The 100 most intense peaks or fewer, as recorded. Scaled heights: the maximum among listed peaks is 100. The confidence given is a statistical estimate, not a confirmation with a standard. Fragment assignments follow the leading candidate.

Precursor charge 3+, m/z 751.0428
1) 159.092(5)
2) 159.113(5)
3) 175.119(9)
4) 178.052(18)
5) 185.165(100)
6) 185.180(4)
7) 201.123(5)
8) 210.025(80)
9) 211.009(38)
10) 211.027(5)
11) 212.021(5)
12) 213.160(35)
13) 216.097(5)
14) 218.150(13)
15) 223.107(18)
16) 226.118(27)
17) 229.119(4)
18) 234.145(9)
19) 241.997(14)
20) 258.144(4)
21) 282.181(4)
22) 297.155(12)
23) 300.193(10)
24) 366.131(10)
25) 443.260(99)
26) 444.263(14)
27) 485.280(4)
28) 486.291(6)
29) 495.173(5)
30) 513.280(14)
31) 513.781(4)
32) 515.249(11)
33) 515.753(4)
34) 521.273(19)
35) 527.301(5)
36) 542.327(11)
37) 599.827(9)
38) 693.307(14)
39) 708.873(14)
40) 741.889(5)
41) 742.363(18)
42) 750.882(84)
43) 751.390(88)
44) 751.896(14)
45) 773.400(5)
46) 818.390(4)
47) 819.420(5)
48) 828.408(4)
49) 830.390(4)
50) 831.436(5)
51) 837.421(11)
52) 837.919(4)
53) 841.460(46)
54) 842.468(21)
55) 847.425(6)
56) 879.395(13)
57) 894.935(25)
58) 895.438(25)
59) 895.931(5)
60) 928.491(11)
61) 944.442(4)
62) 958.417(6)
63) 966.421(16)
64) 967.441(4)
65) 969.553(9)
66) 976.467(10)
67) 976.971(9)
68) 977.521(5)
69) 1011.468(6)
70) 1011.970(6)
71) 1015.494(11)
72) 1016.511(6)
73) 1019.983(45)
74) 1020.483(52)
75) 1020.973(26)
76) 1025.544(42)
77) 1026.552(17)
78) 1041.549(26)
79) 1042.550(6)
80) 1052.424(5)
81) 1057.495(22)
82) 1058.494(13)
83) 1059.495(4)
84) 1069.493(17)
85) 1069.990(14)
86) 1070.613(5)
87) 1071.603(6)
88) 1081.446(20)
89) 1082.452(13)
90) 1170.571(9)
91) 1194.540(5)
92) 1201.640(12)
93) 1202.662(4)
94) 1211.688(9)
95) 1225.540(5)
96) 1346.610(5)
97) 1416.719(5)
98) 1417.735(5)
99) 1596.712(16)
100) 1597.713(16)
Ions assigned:
y2 +AK	218.150
y4 +PQ	443.260
y5 +V	542.327
y8 +PMA	841.460
y9 +K	969.553
y9++	485.280
y10 +T	1070.613
y11 +M	1201.640
y13 +SQ	1416.719
y13++	708.873
y15++ +EQ	837.421
y16++ +D	894.935
y17++ +Y	976.467
y18++ +S	1019.983
b2 +LV	213.160
b3 +S	300.193
y2-NH3	201.123
y15-H2O++	828.408
y18-NH3++	1011.468
b3-H2O	282.181
b17-H2O++	944.442
a2	185.165
internal QS	216.097
internal PQ	226.118
internal PQA	297.155
internal SYD	366.131
internal SYDE	495.173
y4 isotope	444.263
y15++ isotope	837.919
y8 isotope	842.468
y16++ isotope	895.438
y17++ isotope	976.971
y18-NH3++ isotope	1011.970
y18++ isotope	1020.483
y13 isotope	1417.735
Likeliest peptide: LVSYDEQSQMTKPMAVPQAK
Assignment confidence: 0.99
PTMs: none | Elemental formula: C97H159N25O32S2 | Monoisotopic mass: 2250.1024 Da | Mass error: +1.8 ppm | Matched intensity: 42% | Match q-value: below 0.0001 | Protein: Mitochondrial calcium uptake 3, isoform D (MICU3, A0A0B4KHF1) | Protein's organism: Drosophila melanogaster | Precursor neutral mass: 2250.107 Da

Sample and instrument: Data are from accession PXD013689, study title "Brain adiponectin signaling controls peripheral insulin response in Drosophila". In terms of species, the sample is from Drosophila melanogaster. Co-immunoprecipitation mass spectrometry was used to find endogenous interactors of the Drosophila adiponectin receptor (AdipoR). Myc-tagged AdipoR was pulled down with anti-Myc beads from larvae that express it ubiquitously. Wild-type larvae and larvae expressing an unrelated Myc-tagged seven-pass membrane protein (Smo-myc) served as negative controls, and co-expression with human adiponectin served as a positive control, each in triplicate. Sample details: material: whole larvae lysate; extract: anti-Myc immunoprecipitation. Digested with trypsin. Source instrument: Q Exactive.